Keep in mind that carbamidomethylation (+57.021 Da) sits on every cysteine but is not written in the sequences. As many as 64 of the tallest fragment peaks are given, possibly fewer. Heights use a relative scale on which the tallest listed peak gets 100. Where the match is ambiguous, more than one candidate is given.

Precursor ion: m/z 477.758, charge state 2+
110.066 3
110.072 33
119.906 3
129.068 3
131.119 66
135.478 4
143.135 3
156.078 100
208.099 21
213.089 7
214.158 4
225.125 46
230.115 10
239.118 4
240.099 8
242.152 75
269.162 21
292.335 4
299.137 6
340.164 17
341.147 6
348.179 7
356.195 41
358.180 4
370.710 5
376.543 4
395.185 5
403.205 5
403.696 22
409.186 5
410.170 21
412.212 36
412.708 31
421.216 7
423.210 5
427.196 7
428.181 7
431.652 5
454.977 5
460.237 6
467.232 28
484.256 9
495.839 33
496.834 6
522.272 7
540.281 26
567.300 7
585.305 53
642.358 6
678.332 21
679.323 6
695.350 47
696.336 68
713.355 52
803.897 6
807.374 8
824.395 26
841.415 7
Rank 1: LQQTQSLH (confidence 0.99)
Modified residues: none; Theoretical neutral mass: 953.4930 Da; Bond coverage: 7 of 7; Protein: DNA fragmentation factor subunit alpha (DFFA, O00273); Location: 297-304
Annotation:
110.066 3 ?
110.072 33 Imm-H
119.906 3 ?
129.068 3 ?
131.119 66 ?
135.478 4 ?
143.135 3 ?
156.078 100 y1
208.099 21 ?
213.089 7 ?
214.158 4 a2
225.125 46 b2-NH3
230.115 10 internal-QT
239.118 4 ?
240.099 8 ?
242.152 75 b2
269.162 21 y2
292.335 4 ?
299.137 6 ?
340.164 17 ?
341.147 6 ?
348.179 7 y6-H2O 2+
356.195 41 y3
358.180 4 ?
370.710 5 ?
376.543 4 ?
395.185 5 ?
403.205 5 ?
403.696 22 ?
409.186 5 ?
410.170 21 ?
412.212 36 y7-H2O 2+
412.708 31 ?
421.216 7 y7 2+
423.210 5 ?
427.196 7 ?
428.181 7 ?
431.652 5 ?
454.977 5 ?
460.237 6 ?
467.232 28 y4-NH3
484.256 9 y4
495.839 33 ?
496.834 6 ?
522.272 7 ?
540.281 26 ?
567.300 7 y5-H2O
585.305 53 y5
642.358 6 ?
678.332 21 ?
679.323 6 ?
695.350 47 y6-H2O
696.336 68 y6-NH3
713.355 52 y6
803.897 6 ?
807.374 8 ?
824.395 26 y7-NH3
841.415 7 y7

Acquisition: The origin of the sample is Homo sapiens. Precursors were fragmented using HCD.